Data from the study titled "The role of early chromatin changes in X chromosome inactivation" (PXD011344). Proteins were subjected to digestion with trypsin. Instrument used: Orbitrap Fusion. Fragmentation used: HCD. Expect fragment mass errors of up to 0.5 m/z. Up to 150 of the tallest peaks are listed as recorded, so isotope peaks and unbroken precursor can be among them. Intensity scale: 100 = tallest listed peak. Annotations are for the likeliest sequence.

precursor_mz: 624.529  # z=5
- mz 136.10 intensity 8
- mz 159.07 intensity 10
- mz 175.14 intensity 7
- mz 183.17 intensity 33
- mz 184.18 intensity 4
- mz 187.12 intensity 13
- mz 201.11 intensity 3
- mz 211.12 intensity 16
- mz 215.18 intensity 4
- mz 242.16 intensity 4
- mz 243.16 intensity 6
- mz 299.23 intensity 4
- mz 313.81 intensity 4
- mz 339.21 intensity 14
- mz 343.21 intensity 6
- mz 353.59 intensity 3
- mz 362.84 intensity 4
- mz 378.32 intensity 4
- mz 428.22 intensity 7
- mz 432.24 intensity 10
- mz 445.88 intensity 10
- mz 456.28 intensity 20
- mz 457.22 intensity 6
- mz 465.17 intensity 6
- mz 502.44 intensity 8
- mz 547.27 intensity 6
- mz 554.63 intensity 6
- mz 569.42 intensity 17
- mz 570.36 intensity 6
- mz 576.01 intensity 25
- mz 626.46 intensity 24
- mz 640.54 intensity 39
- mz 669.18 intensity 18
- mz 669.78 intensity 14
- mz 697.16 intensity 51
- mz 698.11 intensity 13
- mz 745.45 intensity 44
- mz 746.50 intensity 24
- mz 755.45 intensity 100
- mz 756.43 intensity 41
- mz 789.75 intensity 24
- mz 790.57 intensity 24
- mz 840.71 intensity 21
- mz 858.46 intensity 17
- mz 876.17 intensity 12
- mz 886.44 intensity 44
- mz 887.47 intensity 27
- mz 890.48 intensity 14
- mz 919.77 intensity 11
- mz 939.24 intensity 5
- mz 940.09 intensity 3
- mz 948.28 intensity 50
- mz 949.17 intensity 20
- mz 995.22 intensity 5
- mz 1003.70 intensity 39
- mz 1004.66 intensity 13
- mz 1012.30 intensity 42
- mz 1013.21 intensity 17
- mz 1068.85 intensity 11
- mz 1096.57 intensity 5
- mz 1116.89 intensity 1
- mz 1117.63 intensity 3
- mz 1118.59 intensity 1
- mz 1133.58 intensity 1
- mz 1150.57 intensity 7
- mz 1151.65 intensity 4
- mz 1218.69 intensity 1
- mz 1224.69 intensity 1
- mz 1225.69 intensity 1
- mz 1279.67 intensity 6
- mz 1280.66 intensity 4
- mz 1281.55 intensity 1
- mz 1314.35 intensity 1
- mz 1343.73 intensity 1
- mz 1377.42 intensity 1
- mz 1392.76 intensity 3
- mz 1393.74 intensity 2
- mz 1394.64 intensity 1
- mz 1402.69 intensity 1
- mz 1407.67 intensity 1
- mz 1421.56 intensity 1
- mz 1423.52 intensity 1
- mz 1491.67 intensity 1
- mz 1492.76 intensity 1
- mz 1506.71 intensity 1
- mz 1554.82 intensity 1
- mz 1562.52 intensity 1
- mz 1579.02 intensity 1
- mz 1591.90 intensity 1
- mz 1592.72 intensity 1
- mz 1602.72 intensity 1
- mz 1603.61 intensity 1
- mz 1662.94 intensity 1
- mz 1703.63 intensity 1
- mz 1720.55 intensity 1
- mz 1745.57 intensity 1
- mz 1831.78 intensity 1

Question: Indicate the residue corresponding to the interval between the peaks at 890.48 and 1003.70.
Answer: Between the peaks lies a gap of 113.22, matching leucine or isoleucine (L/I), for which the residue mass is 113.08.

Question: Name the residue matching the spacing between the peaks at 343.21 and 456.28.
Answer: Measured gap 113.07 versus residue mass 113.08: a match to leucine or isoleucine (L/I).

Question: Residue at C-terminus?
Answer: Arginine, R.

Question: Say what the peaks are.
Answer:
175.14  y1
432.24  y3
547.27  y4
890.48  y7
445.88  y7^2
1003.70  y8
502.44  y8^2
1150.57  y9
576.01  y9^2
1279.67  y10
640.54  y10^2
1392.76  y11
697.16  y11^2
840.71  y14^2
876.17  y15^2
919.77  y16^2
948.28  y17^2
1012.30  y18^2
1068.85  y19^2
745.45  y20^3
343.21  b3
456.28  b4
569.42  b5
313.81  b6^2
755.45  b7
378.32  b7^2
886.44  b8
1096.57  b10
1224.69  b11
669.18  y18-H2O^3
428.22  a4
858.46  a8 or b24^3
457.22  b4+i
570.36  b5+i
756.43  b7+i
887.47  b8+i
1004.66  y8+i
1151.65  y9+i
1225.69  b11+i
1280.66  y10+i
1393.74  y11+i

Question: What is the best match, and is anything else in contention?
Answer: RGELLGEMPIQGSATSVLEFLSQKDKER, probability 0.99

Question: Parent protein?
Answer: G patch domain-containing protein 1 (Gpatch1, Q9DBM1), residues 419 to 446.

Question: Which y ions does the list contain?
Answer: y1, y3, y4, y7, y8, y9, y10, y11, y14, y15, y16, y17, y18, y19 and y20.

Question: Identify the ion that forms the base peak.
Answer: The signal at m/z 755.45 corresponds to b7, namely the first 7 residues (RGELLGE), charge 1+.

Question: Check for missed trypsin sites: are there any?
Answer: Missed after R1, K24 and K26; count 3.